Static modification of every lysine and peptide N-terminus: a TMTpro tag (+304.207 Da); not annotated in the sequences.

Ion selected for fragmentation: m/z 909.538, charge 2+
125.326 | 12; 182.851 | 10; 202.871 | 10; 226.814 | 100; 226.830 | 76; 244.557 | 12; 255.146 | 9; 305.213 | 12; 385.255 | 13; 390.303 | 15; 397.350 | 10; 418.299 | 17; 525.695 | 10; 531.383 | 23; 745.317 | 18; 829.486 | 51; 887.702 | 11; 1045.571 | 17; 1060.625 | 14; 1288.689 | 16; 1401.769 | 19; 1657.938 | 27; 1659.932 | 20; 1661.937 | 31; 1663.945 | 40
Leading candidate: LLIETDAPYLLPR - 0.99
PTMs: only the fixed ones
Elemental formula: C79[13C]7H141N17[15N]2O23
Matched intensity: 29%
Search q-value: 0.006
Residues whose order the peaks leave open: I3-E4, T5-D6, P8-L10, L11-R13
Matched peaks: 255.146 y2-NH3+, 305.213 intact tag, 385.255 y3+, 390.303 a1+, 418.299 b1+, 531.383 b2+, 829.486 y7+, 1045.571 y9+, 1060.625 b7+

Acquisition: Peptides were generated by digestion with trypsin. Note that the instrument was Orbitrap Fusion Lumos.